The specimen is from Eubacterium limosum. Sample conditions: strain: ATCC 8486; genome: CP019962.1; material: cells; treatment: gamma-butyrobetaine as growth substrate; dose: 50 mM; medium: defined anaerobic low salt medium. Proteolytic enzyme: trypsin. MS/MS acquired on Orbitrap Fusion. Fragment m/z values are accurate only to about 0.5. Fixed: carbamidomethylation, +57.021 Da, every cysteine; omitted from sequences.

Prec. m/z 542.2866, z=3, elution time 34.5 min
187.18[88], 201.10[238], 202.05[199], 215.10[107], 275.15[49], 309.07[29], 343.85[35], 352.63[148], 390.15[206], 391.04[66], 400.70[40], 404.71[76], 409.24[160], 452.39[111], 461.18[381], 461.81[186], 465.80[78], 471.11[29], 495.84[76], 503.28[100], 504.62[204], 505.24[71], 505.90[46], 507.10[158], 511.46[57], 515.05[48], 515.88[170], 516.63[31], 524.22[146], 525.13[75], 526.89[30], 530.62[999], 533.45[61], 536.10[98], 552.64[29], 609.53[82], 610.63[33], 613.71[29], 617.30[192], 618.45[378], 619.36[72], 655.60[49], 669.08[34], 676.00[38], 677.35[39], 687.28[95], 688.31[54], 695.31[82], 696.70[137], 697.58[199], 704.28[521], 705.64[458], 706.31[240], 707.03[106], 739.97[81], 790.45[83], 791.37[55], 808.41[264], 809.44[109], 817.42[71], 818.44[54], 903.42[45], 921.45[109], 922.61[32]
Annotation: 187.18: a2, 215.10: b2, 275.15: y2, 352.63: y6^2, 390.15: y3, 391.04: y3 M+1, 404.71: b7^2, 409.24: y7^2, 452.39: b8-H2O^2, 461.18: b8^2 or b4-H2O, 465.80: y8^2, 503.28: y4, 504.62: b9^2, 530.62: y9^2, 609.53: b11-H2O^2, 617.30: y5, 618.45: b11^2, 676.00: b12^2, 677.35: b6-H2O, 687.28: y6-NH3, 688.31: y6-NH3 M+1, 695.31: b6, 704.28: y6, 705.64: y12^2, 739.97: b13^2, 808.41: b7, 809.44: b7 M+1, 817.42: y7, 903.42: b8-H2O, 921.45: b8, 922.61: b8 M+1
Proposed peptide: TLTYSELLSNLDQK - 99%
Modified residues: none
Mass error: +1.5 ppm
Explained intensity: 65%
Cleavages seen: 10 of 13
Protein's organism: Eubacterium limosum
Precursor neutral mass: 1623.838 Da